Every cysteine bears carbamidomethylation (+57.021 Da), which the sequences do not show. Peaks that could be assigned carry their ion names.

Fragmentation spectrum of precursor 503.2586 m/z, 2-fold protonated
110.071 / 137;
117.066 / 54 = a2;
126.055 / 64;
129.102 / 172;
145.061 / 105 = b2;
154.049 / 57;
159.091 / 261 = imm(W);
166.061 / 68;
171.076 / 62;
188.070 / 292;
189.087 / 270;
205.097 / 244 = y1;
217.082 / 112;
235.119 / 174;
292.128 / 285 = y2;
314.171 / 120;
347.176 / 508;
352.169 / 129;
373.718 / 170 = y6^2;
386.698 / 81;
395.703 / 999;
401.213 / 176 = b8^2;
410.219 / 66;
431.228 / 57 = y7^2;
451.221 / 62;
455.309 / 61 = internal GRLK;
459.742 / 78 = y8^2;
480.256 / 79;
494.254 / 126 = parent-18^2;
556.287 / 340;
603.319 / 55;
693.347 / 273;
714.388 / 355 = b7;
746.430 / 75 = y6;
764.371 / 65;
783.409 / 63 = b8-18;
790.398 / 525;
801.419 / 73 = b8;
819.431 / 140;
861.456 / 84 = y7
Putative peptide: SGDGRLKSW
Assignment confidence: secure
Chemical formula: C43H68N14O14
Calculated monoisotopic mass: 1004.5039 Da
Mass error: -1.3 ppm
Intensity explained: 32%
From protein: Vesicular inhibitory amino acid transporter (SLC32A1, Q9H598)
Protein positions: 423-431
Precursor neutral mass: 1004.503 Da

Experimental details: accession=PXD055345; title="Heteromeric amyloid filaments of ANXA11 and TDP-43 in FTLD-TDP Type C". The sample comes from Homo sapiens. Sample conditions: material: prefrontal cortex, sarkosyl-insoluble filament extract; clinical group: FTLD-TDP type C; extract: sarkosyl-insoluble, chymotrypsin digest; fraction: 2. The digestion used chymotrypsin. Measured on Q Exactive Plus (HCD).